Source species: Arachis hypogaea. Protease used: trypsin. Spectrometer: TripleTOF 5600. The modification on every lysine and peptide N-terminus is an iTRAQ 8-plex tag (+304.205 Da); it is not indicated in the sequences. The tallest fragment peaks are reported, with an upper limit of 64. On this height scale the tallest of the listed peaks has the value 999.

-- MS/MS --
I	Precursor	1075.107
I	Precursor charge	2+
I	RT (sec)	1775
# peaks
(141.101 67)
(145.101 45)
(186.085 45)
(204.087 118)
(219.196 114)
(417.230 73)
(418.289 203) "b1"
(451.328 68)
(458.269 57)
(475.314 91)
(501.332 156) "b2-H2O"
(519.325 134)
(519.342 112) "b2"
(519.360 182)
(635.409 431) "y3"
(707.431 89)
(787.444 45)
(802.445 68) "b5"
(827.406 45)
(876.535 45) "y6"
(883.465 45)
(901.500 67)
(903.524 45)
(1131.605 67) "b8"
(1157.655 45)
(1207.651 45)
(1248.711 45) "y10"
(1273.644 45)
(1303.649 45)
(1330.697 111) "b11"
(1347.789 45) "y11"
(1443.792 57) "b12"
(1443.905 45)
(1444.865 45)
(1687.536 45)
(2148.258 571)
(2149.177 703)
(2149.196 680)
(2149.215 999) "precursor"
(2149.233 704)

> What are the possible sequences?
ITPADVETAAGIAPSK (99%)